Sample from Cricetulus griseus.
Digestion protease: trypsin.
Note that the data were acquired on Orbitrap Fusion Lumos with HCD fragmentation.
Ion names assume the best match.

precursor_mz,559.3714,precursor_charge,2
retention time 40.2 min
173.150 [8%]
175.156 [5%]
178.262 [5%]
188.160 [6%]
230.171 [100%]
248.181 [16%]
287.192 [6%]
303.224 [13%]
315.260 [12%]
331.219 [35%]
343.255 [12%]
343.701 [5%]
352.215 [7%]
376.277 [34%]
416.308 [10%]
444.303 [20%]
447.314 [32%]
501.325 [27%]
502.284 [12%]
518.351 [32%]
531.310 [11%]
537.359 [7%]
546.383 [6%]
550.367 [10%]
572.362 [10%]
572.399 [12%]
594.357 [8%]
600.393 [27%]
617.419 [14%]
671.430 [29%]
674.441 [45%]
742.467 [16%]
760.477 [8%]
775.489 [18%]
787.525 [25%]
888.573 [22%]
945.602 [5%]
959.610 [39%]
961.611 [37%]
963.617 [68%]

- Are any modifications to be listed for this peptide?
  Yes. Reportable: a TMT 6/10/11-plex tag on the N-terminus and a TMT 6/10/11-plex tag on K7.

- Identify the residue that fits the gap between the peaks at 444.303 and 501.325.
  The distance between the peaks is 57.022, which fits the residue mass of glycine (G), 57.021.

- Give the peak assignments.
  376.277 = y1, 447.314 = y2, 518.351 = y3, 617.419 = y4, 674.441 = y5, 787.525 = y6, 331.219 = b1, 444.303 = b2, 501.325 = b3, 600.393 = b4, 671.430 = b5, 742.467 = b6, 303.224 = a1, 416.308 = a2, 572.399 = a4, 550.367 = precursor-H2O^2+, 230.171 = cleaved tag

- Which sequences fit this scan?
  [TMT6plex]-TIGVAAK[TMT6plex]
Estimated probability: 0.99